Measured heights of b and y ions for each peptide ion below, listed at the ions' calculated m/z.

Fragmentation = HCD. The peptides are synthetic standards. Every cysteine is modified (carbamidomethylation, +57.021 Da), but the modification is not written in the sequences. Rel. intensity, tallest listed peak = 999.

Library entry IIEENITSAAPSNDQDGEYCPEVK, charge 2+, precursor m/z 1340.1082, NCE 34
227.175 294 b2
246.181 226 y2
356.218 103 b3
472.277 999 y4
485.261 147 b4
599.304 450 b5
632.307 450 y5
712.388 169 b6
795.371 249 y6
981.435 604 y8
1096.462 113 y9
1224.520 167 y10
1339.547 83 y11
1637.675 811 y14
1708.712 133 y15

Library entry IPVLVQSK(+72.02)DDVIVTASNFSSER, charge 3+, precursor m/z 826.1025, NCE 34
175.119 327 y1
211.144 74 b2
304.162 53 y2
310.213 100 b3
391.194 73 y3
423.297 43 b4
478.226 108 y4
522.365 153 b5
625.294 113 y5
650.424 150 b6
737.456 46 b7
739.337 125 y6
826.369 999 y7
897.406 376 y8
937.572 64 b8
998.454 628 y9
1052.599 89 b9
1097.522 459 y10
1167.626 398 b10
1210.606 135 y11
1266.694 238 b11
1379.778 65 b12

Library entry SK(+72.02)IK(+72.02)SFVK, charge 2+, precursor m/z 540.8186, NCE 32
147.113 485 y1
246.181 166 y2
288.155 658 b2
393.250 116 y3
397.245 34 y6 2+
401.239 131 b3
480.282 336 y4
601.356 86 b4
680.398 443 y5
793.482 999 y6
835.456 18 b6
993.598 54 y7

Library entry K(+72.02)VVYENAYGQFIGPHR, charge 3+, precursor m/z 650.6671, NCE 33
175.119 456 y1
205.119 19 y3 2+
233.630 47 y4 2+
290.172 35 y5 2+
300.192 348 b2
312.178 40 y2
346.187 33 b5 2+
363.706 29 y6 2+
399.260 234 b3
403.208 37 b6 2+
409.231 210 y3
438.727 65 b7 2+
456.246 49 y8 2+
466.252 955 y4
520.258 10 b8 2+
537.778 37 y9 2+
548.769 13 b9 2+
562.324 129 b4
573.296 22 y10 2+
579.336 458 y5
612.798 9 b10 2+
630.318 29 y11 2+
686.333 38 b11 2+
691.366 104 b5
694.839 37 y12 2+
726.405 552 y6
776.371 45 y13 2+
805.409 159 b6
825.905 49 y14 2+
854.463 213 y7
876.446 354 b7
911.485 999 y8
1039.510 18 b8
1074.548 462 y9
1096.531 16 b9
1145.585 145 y10
1224.589 32 b10
1259.628 133 y11
1371.658 34 b11
1388.671 81 y12
1551.734 15 y13

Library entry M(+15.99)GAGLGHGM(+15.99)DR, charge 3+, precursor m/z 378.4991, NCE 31
175.119 306 y1
205.064 205 b2
219.094 9 y3 2+
247.605 7 y4 2+
276.101 74 b3
290.146 60 y2
316.134 444 y5 2+
320.647 11 b7 2+
333.123 10 b4
344.645 999 y6 2+
349.158 7 b8 2+
401.187 182 y7 2+
429.698 605 y8 2+
437.181 69 y3
465.217 210 y9 2+
480.189 3 b10 2+
493.727 352 y10 2+
494.203 879 y4
503.228 45 b6
631.262 82 y5
688.283 199 y6
697.309 1 b8
801.367 10 y7
858.389 13 y8

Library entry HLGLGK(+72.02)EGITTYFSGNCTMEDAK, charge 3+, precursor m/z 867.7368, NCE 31
147.113 339 y1
218.150 514 y2
251.150 365 b2
308.172 100 b3
333.177 407 y3
339.700 124 b6 2+
404.222 110 b7 2+
421.256 172 b4
432.732 372 b8 2+
462.219 446 y4
478.277 73 b5
489.274 336 b9 2+
513.205 24 y9 2+
539.798 329 b10 2+
590.322 44 b11 2+
593.260 286 y5
671.854 16 b12 2+
678.393 385 b6
694.308 433 y6
745.388 38 b13 2+
788.904 20 b14 2+
807.436 472 b7
812.835 3 y14 2+
864.457 999 b8
968.381 6 y8
977.541 719 b9
1025.403 243 y9
1078.589 221 b10
1179.637 370 b11
1228.049 11 b22 2+
1342.700 291 b12
1489.769 83 b13
1576.801 26 b14
1633.822 21 b15
1747.865 21 b16